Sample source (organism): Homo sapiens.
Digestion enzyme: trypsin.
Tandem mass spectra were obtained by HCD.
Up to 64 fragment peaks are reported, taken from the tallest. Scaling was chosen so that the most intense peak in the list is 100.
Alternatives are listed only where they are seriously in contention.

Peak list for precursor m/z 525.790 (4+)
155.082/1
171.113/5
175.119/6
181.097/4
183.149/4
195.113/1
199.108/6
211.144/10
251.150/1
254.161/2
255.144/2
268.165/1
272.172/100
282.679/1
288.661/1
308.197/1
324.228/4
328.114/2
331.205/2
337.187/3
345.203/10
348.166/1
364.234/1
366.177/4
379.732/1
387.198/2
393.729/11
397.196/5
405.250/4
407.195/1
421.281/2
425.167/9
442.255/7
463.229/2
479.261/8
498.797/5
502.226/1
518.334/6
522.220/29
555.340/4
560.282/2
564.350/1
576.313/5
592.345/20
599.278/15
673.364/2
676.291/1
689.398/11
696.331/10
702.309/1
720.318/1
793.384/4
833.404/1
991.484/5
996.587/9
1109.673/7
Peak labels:
- y1, 175.119
- y2, 272.172
- y3, 387.198
- y4, 502.226
- y5, 599.278
- y6, 696.331
- y7, 793.384
- y7^2+, 397.196
- y9, 991.484
- b3, 366.177
- b4, 479.261
- b5, 592.345
- b6, 689.398
- b6^2+, 345.203
- b7^2+, 393.729
- b8^2+, 442.255
- b9, 996.587
- b9^2+, 498.797
- b10, 1109.673
- b10^2+, 555.340
- y2-H2O, 254.161
- y2-NH3, 255.144
- b3-H2O, 348.166
- a5, 564.350
- int PT-CO, 171.113
- int PT-H2O, 181.097
- int LP-CO, 183.149
- int PP, 195.113
- int PT, 199.108
- int LP, 211.144
- int LH, 251.150
- int LPP, 308.197
- int ILP, 324.228
- int PDD, 328.114
- int LHI, 364.234
- int LPPP, 405.250
- int PPPD, 407.195
- int ILPP, 421.281
- int PPDD, 425.167
- int PPPLI, 518.334
- int PPPDD, 522.220
Matches:
#1 DLHILPPPLIPTPPPDDPR (confidence 90%)
PTMs: none
Elemental formula: C98H154N24O27
Backbone bonds with an ion: 15 of 18
Protein match: Sorting nexin-15 (SNX15, Q9NRS6)
Taxon: Homo sapiens
Neutral mass: 2099.131 Da
Stretches of unproven order: D1-H3, P11-T12